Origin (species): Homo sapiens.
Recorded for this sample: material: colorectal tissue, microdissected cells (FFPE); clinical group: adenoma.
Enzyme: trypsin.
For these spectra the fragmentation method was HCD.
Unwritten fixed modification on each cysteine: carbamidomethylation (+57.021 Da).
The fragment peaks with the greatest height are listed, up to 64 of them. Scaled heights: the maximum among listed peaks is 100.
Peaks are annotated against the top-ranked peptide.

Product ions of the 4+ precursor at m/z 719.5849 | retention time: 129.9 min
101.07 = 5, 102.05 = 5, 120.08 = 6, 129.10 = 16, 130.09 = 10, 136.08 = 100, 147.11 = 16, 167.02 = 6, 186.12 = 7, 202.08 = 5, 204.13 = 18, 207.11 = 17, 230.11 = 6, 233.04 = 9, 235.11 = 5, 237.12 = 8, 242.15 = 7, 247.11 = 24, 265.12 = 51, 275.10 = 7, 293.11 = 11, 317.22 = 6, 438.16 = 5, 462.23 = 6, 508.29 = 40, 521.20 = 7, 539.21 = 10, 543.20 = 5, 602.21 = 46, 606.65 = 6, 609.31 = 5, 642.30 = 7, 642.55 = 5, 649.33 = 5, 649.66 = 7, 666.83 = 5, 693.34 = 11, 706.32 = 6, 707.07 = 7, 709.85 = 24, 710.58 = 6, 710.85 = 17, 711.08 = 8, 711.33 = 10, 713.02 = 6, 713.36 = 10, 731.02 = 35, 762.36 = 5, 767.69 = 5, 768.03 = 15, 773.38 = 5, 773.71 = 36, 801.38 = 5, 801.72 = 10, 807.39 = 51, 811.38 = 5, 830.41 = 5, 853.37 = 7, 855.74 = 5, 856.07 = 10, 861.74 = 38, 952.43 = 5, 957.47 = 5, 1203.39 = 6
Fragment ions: 101.07 is imm. Q | 102.05 is a1 | 129.10 is y1-H2O | 130.09 is y1-NH3 | 136.08 is imm. Y | 147.11 is y1 | 186.12 is y2-H2O | 202.08 is SN internal | 204.13 is y2 | 230.11 is TQ internal | 265.12 is a2 | 275.10 is b2-H2O | 293.11 is b2 | 317.22 is y3 | 438.16 is b3-H2O | 508.29 is y10++ | 539.21 is b4-H2O | 649.33 is y18+++ | 649.66 is y18+++ isotope | 709.85 is y14++ | 731.02 is y20+++ | 773.71 is y21+++ | 807.39 is y22+++ | 861.74 is y23+++
Peptide call: EYYTQNMEREISNSDGTRPVGMLGK
Confidence: 0.90
PTMs: none
Theoretical neutral mass: 2874.3276 Da
Share of listed intensity explained: 60%
From protein: Pre-mRNA-splicing factor RBM22 (RBM22, Q9NW64)
Taxon: Homo sapiens